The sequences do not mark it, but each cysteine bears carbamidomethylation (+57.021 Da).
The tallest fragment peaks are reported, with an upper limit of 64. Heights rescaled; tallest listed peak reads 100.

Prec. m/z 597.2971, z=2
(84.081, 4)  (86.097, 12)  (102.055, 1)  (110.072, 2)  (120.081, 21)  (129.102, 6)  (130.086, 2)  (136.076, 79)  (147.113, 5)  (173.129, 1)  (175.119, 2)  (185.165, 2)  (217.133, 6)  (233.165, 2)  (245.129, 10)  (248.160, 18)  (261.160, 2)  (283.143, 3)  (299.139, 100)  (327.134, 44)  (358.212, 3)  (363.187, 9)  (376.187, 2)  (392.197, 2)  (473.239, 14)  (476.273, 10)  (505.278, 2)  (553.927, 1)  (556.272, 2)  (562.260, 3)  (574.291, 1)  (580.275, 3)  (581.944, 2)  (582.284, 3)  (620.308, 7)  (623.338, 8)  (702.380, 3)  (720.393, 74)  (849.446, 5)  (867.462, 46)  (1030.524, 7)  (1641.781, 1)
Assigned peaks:
ion	m/z
K-NH3 immonium	84.081
L/I immonium	86.097
F immonium	120.081
y1-H2O	129.102
y1-NH3	130.086
Y immonium	136.076
y1	147.113
int(FP-CO)	217.133
int(FL-CO)	233.165
int(FP)	245.129
y2	248.160
int(FL)	261.160
a2	299.139
b2	327.134
int(PFL)	358.212
y3	363.187
int(FLD)	376.187
int(FPF)	392.197
int(PFLD)	473.239
y4	476.273
int(FPFL)	505.278
int(PFLDT)	574.291
y5	623.338
y6-H2O	702.380
y6	720.393
y7-H2O	849.446
y7	867.462
y8	1030.524
Rank 1: YYFPFLDTK (prob. 99%)
PTMs: none; Molecular formula: C61H80N10O15; Calculated monoisotopic mass: 1192.5805 Da; Precursor error: -0.7 ppm; Backbone bonds with an ion: 8 of 8; Residues whose order the peaks leave open: none

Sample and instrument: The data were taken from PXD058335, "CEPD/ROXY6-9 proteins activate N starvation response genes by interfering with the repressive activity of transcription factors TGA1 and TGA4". The sample was prepared from Arabidopsis thaliana. Sample conditions: strain: Col-0; material: root; treatment: biotin 150 µM, 1 h; extract: streptavidin pull-down of biotinylated proteins. Peptides were produced with trypsin as the protease. Measured on Q Exactive HF. These are deconvoluted peaks, so an ion of higher charge, the precursor included, can appear at its 1+ m/z.